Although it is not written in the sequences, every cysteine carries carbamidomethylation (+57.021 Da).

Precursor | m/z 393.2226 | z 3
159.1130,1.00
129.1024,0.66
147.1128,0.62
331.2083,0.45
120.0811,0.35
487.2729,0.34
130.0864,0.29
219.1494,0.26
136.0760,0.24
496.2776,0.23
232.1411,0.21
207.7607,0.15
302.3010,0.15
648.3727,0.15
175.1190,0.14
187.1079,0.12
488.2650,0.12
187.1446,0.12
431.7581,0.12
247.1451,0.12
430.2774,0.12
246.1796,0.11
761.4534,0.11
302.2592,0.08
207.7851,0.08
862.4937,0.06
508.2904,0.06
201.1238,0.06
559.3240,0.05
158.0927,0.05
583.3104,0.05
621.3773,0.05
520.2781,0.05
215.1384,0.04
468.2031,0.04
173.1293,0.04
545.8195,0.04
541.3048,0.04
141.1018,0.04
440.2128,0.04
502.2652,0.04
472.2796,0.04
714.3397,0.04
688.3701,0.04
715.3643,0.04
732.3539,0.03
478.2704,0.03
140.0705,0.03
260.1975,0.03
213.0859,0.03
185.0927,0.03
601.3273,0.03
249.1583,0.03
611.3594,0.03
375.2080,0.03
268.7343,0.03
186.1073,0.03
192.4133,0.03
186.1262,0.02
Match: SVETLKEMIK
Conf.: confident
Chemical formula: C51H92N12O17S; Monoisotopic mass: 1176.6424 Da; Share of listed intensity explained: 53%; Protein's organism: Homo sapiens; Neutral mass: 1176.646 Da; Stretches of unproven order: E7-M8
Interpreted peaks: 159.1130 [a2] | 129.1024 [y1-H2O] | 147.1128 [y1] | 487.2729 [y8-H2O++] | 130.0864 [y1-NH3] | 496.2776 [y8++] | 648.3727 [y5] | 187.1079 [b2] | 187.1446 [internal-TL-CO] | 431.7581 [y7++] | 761.4534 [y6] | 862.4937 [y7] | 520.2781 [y4] | 215.1384 [internal-TL] | 545.8195 [y9++] | 502.2652 [y4-H2O] | 472.2796 [internal-ETLK] | 260.1975 [y2]

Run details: Source organism: Homo sapiens. Nerve lysed in 5% SDS Tris buffer with sonication, reduced with TCEP, alkylated with IAA, S-Trap trypsin digestion. 1 µg peptides on nanoLC C18 120 min gradient, Q Exactive HF, DDA. Sample conditions: material: sural nerve. Enzymatic digestion was performed using trypsin. MS2 spectra: HCD, acquired on Q Exactive HF.